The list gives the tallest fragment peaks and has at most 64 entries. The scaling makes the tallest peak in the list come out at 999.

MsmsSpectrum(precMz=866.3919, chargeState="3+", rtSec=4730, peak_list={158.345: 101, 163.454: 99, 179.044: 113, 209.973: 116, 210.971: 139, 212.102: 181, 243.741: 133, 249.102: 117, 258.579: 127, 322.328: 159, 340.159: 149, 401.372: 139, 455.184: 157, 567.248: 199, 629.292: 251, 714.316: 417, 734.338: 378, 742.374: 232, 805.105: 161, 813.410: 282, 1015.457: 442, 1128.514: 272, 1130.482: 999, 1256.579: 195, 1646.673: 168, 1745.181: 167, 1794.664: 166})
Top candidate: [+57.0215]-GSIHDFPGFDPNQDAEALYTAM[+15.9949]K [25%]; else GSIH[+57.0215]DFPGFDPNQDAEALYTAM[+15.9949]K [5%]
The fragments leave the site open.
Precursor neutral mass: 2596.154 Da
Ions assigned (top candidate): int PN 212.102, int PNQ 340.159, int DPNQ 455.184, b(5) 567.248, y(5) 629.292, b(6) 714.316, y(13) 2+ 734.338, y(6) 742.374, y(7) 813.410, b(9) 1015.457, y(10) 1128.514, b(10) 1130.482, y(11) 1256.579

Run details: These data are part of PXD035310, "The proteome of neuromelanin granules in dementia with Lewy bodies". Sample source (organism): Homo sapiens. Digested with trypsin. Data were collected with HCD fragmentation on Orbitrap Fusion Lumos.